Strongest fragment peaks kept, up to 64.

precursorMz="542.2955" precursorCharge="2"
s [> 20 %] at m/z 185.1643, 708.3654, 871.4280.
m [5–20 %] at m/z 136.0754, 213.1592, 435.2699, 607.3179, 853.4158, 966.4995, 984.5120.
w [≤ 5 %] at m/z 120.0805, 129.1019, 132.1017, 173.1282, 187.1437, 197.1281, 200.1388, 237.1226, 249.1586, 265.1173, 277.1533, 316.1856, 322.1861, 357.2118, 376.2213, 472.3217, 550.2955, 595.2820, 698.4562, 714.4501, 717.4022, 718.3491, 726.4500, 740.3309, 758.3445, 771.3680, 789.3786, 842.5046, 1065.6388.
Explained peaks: 132.1017 y1 +L | 435.2699 y3 +FR | 550.2955 y4 +D | 607.3179 y5 +G | 708.3654 y6 +T | 871.4280 y7 +Y | 984.5120 y8 +L | 213.1592 b2 +VL | 376.2213 b3 +Y | 853.4158 y7-H2O | 966.4995 y8-H2O | 185.1643 a2 | 237.1226 internal YT-CO | 249.1586 internal LY-CO | 265.1173 internal YT | 277.1533 internal LY | 120.0805 Imm-F | 136.0754 Imm-Y
Possible peptides: {"VLYTGDFRL": 0.99}
Chemical formula: C51H78N12O14; Error: +0.4 ppm; Explained intensity: 88%; Bonds covered: 7 of 8; Source protein: Protein artemis (DCLRE1C, Q96SD1); Position in protein: 131-139; Residues the ladder does not order: F7-R8

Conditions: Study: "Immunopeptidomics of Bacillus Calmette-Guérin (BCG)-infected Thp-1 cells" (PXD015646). The sample: organism: Homo sapiens infected with Mycobacterium bovis BCG; strain: THP-1; material: macrophage-like cells (PMA-differentiated); treatment: infection with BCG-GFP; extract: HLA class I-bound peptides (W6/32 immunoprecipitation); fraction: pooled odd HPLC fractions. Take into account that no protease digestion was applied to these peptides. Spectrometer: Orbitrap Fusion Lumos.